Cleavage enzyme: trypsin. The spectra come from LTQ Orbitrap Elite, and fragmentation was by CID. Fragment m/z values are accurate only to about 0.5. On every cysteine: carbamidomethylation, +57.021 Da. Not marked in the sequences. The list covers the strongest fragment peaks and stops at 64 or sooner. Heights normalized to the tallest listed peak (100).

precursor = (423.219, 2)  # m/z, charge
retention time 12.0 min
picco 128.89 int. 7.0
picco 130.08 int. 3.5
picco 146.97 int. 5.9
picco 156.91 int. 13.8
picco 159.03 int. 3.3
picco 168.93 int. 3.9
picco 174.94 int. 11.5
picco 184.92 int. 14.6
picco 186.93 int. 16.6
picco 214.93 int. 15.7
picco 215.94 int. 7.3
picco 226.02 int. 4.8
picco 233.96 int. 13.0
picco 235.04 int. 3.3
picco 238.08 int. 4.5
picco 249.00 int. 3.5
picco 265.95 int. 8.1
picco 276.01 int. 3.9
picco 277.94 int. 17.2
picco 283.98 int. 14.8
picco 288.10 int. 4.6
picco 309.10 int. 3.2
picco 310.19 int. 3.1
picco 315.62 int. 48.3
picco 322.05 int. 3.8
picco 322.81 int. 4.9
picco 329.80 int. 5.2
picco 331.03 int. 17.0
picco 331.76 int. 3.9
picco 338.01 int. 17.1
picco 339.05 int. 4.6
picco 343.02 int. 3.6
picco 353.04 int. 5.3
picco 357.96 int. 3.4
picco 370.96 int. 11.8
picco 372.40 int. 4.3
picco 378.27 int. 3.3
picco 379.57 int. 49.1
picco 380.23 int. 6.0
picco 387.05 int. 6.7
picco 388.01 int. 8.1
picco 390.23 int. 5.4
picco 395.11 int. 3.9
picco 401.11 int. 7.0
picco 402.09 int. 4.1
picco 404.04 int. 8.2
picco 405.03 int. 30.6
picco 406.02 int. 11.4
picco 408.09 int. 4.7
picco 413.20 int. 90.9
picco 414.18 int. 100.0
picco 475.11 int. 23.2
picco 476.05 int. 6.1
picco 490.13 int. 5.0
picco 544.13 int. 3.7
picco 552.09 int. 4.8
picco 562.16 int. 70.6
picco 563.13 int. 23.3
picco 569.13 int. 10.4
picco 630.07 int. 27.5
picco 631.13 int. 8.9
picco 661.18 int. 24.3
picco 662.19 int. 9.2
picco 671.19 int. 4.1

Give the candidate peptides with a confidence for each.
* SPVSHYR | 99%

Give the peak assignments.
174.94 [y1] | 338.01 [y2] | 475.11 [y3] | 562.16 [y4] | 661.18 [y5] | 331.03 [y5^2] | 379.57 [y6^2] | 184.92 [b2] | 283.98 [b3] | 370.96 [b4] | 671.19 [b6] | 544.13 [y4-H2O] | 265.95 [b3-H2O] | 353.04 [b4-H2O] | 490.13 [b5-H2O] | 343.02 [a4] | 156.91 [a2 or y1-H2O] | 414.18 [prec-H2O^2] | 476.05 [y3 M+1] | 563.13 [y4 M+1] | 662.19 [y5 M+1]

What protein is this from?
tRNA/tmRNA (uracil-C(5))-methyltransferase (trmA, Q8X723), residues 39 to 45.

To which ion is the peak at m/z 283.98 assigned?
m/z 283.98 is labelled b3, which refers to the first 3 residues (SPV), charge 1+.

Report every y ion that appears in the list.
y1, y2, y3, y4, y5 and y6.